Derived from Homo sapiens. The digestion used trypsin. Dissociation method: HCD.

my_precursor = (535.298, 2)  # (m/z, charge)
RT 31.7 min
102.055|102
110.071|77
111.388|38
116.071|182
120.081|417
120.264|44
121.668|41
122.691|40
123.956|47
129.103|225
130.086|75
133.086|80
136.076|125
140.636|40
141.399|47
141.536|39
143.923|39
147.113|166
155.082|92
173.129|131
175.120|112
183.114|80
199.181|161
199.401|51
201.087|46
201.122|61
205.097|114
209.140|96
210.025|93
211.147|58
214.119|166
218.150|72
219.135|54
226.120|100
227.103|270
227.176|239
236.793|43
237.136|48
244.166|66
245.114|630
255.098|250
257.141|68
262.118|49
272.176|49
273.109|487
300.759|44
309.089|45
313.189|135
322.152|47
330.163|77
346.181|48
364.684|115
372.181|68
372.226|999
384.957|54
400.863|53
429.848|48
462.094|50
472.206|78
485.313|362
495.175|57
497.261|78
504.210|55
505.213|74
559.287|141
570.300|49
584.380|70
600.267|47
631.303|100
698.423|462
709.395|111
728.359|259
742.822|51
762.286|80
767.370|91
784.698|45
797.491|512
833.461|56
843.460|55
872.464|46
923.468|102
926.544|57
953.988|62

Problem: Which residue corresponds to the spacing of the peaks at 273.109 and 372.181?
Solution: Between the peaks lies a gap of 99.072, matching valine (V), for which the residue mass is 99.068.

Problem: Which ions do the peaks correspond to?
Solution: [(102.055, "E immonium"), (116.071, "a1+"), (129.103, "y1-H2O+"), (130.086, "y1-NH3+"), (147.113, "y1+"), (155.082, "int(PG)"), (201.122, "y2-NH3+"), (211.147, "int(LP)"), (214.119, "int(VN)"), (218.150, "y2+"), (226.120, "int(PGA)"), (245.114, "a2+"), (255.098, "b2-H2O+"), (273.109, "b2+"), (313.189, "int(VNV)"), (372.181, "b3+"), (372.226, "y4+"), (485.313, "y5+"), (584.380, "y6+"), (698.423, "y7+"), (797.491, "y8+"), (923.468, "b9+"), (926.544, "y9+")]

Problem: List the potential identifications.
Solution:
* [+42.0106]-TEVNVLPGAK, confident

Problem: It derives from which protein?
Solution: Inter-alpha-trypsin inhibitor heavy chain H2 (ITIH2, P19823), residues 167 to 176.

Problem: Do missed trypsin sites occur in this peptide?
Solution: Missed cleavages: none.

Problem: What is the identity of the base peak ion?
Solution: m/z: 372.226 | Ion: y4+ | Description: the last 4 residues (PGAK), charge 1+